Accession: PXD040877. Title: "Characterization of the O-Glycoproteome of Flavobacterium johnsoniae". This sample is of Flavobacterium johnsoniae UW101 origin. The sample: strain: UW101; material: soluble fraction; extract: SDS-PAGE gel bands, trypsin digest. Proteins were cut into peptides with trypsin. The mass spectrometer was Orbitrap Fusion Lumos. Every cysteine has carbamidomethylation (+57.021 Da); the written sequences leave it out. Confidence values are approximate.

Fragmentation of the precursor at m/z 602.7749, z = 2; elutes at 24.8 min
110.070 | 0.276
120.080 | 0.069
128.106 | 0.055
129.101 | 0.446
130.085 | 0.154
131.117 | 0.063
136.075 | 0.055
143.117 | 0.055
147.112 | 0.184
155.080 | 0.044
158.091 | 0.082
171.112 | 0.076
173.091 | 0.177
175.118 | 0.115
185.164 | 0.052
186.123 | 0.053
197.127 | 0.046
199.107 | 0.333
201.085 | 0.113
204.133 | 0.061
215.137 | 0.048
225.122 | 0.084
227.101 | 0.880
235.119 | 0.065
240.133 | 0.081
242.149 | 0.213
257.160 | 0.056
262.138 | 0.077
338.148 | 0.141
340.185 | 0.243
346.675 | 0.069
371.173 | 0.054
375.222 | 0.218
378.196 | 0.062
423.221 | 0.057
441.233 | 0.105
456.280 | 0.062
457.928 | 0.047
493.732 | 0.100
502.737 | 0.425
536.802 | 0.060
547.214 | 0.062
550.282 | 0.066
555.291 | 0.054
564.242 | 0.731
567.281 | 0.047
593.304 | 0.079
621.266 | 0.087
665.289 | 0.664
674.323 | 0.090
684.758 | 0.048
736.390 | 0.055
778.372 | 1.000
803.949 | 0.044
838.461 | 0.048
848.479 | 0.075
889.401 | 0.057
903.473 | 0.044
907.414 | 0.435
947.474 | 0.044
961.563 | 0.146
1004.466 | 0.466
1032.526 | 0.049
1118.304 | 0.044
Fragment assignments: 175.118: y1, 338.148: y2, 564.242: y4, 665.289: y5, 778.372: y6, 907.414: y7, 1004.466: y8, 502.737: y8++, 201.085: b2, 158.091: y1-NH3, 547.214: y4-NH3, 889.401: y7-H2O, 493.732: y8-H2O++, 173.091: a2, 171.112: int TP-CO, 197.127: int IT-H2O, 199.107: int TP, 215.137: int IT, 227.101: int EP, 340.185: int PEI, 441.233: int PEIT
Call: AEPEITPEM(diox)R
Posterior probability: 90%
Alternative assignments: nothing close
Monoisotopic mass: 1203.5442 Da
Error: -7.4 ppm
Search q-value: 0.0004
Source protein: Aminopeptidase (Fjoh_1152, A5FKT5)
Protein's organism: Flavobacterium johnsoniae
Precursor neutral mass: 1203.535 Da
Order not fixed by the main ion series: A1-E2, P7-E8